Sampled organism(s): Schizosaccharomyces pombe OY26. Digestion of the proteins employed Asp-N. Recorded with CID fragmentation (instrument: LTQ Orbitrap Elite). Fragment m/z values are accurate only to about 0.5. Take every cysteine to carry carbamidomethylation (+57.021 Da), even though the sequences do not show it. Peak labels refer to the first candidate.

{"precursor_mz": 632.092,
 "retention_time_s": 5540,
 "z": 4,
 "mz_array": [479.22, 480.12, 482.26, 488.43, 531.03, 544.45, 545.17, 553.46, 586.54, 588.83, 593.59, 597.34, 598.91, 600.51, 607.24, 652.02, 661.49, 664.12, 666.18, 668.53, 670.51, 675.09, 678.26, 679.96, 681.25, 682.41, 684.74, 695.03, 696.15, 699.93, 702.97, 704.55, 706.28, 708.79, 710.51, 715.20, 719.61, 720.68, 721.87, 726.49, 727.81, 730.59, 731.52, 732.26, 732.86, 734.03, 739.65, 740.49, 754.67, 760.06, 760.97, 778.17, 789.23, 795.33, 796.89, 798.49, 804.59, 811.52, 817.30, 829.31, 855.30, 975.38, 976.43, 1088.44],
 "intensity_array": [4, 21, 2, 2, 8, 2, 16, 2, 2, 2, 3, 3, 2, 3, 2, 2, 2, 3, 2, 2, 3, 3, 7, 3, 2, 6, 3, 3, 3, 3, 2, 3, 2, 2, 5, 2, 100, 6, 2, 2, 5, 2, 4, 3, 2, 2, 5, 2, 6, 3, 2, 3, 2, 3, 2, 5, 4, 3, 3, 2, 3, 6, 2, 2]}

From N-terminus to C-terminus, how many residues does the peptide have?
It contains 23 residues.

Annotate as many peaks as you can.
[(480.12, "y13^3+"), (545.17, "b10^2+"), (719.61, "y13^2+"), (975.38, "b9"), (976.43, "b9 isotope")]

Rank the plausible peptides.
  DKEYAPITGIPSFRVQATKLAYG [99%]

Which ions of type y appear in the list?
y13.

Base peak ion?
Assignment for m/z 719.61: y13^2+, i.e. the last 13 residues (PSFRVQATKLAYG), charge 2+.

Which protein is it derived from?
Aspartate aminotransferase, mitochondrial (SPBC725.01, O94320), residues 100 to 122.